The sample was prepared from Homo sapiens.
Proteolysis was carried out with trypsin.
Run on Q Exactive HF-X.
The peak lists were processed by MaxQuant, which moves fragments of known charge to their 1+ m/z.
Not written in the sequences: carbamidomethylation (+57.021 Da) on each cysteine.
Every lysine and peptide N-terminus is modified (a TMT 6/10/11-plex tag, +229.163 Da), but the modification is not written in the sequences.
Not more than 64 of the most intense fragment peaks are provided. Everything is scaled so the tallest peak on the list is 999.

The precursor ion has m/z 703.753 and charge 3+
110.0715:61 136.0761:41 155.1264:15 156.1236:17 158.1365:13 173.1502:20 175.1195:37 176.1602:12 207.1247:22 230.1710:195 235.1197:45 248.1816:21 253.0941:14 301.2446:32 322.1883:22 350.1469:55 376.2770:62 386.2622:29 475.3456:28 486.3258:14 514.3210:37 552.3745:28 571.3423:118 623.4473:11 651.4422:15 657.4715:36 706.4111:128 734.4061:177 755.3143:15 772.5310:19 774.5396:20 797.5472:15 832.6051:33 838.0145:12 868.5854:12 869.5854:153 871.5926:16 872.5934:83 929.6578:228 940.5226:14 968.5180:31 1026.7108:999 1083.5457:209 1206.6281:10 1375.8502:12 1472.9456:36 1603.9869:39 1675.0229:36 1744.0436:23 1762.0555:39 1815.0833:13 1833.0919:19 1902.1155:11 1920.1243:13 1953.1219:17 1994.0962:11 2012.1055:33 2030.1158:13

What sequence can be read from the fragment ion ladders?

At charge 3+, a precursor m/z of 703.753 gives a neutral mass of 2108.237 Da.

y ladder (C-terminus first), start = water + proton (19.018):
y1 376.2770: +357.2592 = K(+229.16)
y2 475.3456: +99.0686 = V
y3 832.6051: +357.2595 = K(+229.16)
y4 929.6578: +97.0527 = P
y5 1026.7108: +97.0530 = P
y(n) 1375.8502: +349.1394 = a mass that would fit W + Y
MH+ - last y ion: 733.39 = an open gap

From a start of one proton (1.007), the b ions read from the N-terminal end:
b(n) 386.2622: +385.2549 = a mass that would fit R, or G + V, after taking off the terminal +229.16
b(n) 514.3210: +128.0588 = Q
b(n) 571.3423: +57.0213 = G
b(n) 734.4061: +163.0638 = Y
b(n) 968.5180: +234.1119 = a mass that would fit A + Y, or F + S, or H + P
b(n) 1083.5457: +115.0277 = D

Result: [gap 385.2549]QGY[gap 234.1119]DPPKVK, incomplete where a mass is shown.

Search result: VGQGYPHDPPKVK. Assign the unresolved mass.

(tmt)-VG accounts for the 385.2549 gap (calc. 385.253).
PH accounts for the 234.1119 gap (calc. 234.112).
The whole peptide comes to 2108.235 Da, against 2108.237 measured.

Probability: 0.99
Labelled peaks: 110.0715 -> immonium H, 136.0761 -> immonium Y, 207.1247 -> int PH-28, 230.1710 -> cleaved tag, 235.1197 -> int PH, 253.0941 -> int HD, 301.2446 -> a1, 350.1469 -> int PHD, 376.2770 -> y1, 386.2622 -> b2, 475.3456 -> y2, 486.3258 -> a3, 514.3210 -> b3, 552.3745 -> int PPK, 571.3423 -> b4, 651.4422 -> int PPKV, 706.4111 -> a5, 734.4061 -> b5, 832.6051 -> y3, 929.6578 -> y4, 940.5226 -> a7, 968.5180 -> b7, 1026.7108 -> y5, 1083.5457 -> b8, 1375.8502 -> y8